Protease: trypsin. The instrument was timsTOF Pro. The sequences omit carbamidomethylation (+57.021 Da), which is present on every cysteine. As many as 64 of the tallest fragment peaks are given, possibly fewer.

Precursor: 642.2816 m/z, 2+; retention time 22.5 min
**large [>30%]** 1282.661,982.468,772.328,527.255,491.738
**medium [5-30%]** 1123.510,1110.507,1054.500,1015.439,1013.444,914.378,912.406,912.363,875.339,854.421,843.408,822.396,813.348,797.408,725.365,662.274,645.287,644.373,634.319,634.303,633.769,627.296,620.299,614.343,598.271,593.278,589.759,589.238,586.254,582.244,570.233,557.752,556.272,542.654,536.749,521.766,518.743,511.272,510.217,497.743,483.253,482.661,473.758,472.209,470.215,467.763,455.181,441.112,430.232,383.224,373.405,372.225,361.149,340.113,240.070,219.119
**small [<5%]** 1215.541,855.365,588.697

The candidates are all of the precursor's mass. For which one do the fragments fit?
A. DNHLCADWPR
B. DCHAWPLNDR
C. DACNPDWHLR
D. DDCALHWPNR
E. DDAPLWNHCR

DDAPLWNHCR, listed as E. Per candidate, the matched b and y ions number 1 for A, 0 for B, 0 for C, 1 for D and 6 for E.

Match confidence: 0.99
Peak assignments:
455.181  y3-17
472.209  y3
491.738  y7(2+)
518.743  y8-17(2+)
527.255  y8(2+)
586.254  y4
633.769  precursor-17(2+)
772.328  y5
982.468  y7